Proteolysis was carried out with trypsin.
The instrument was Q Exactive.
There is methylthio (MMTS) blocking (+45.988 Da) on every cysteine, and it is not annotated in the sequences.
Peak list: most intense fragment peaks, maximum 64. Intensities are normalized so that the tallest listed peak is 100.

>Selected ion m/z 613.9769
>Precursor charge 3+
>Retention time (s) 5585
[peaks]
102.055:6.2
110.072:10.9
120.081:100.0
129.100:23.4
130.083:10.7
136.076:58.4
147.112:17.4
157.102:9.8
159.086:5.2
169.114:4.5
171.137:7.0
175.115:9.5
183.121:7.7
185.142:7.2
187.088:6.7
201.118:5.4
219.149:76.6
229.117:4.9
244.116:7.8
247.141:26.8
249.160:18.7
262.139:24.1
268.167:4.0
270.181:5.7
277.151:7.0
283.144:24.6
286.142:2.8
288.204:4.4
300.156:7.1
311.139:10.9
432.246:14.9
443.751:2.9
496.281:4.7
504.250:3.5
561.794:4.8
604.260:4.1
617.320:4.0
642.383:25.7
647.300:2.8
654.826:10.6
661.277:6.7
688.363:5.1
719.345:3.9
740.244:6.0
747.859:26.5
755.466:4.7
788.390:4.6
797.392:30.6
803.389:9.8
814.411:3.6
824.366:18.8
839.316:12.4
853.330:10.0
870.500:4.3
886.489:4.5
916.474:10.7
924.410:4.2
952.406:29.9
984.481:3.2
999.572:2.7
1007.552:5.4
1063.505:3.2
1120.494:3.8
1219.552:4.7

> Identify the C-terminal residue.
Lysine (K)

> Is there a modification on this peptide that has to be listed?
Nope.

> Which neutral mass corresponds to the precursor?
1838.909 Da, obtained as 3 × (m/z − 1.00728).

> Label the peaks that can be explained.
y1 = 147.112, y2 = 262.139, y4 = 432.246, y6 = 642.383, y7 = 755.466, y8 = 870.500, y9 = 1007.552, y10++ = 561.794, y12++ = 654.826, y13++ = 719.345, y14++ = 747.859, y15++ = 797.392, b2 = 247.141, y15-H2O++ = 788.390, a2 = 219.149, internal-DI = 229.117, internal-PIG = 268.167, internal-VGE = 286.142, E immonium = 102.055, H immonium = 110.072, F immonium = 120.081

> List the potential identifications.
{"FVVGEGEDHDIPIGIDK": "very high, 99%"}

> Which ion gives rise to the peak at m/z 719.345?
Peak m/z 719.345 -> y13++: the last 13 residues (EGEDHDIPIGIDK), charge 2+.

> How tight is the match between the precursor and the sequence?
With a calculated m/z of 613.9756, the error comes to +2.1 ppm.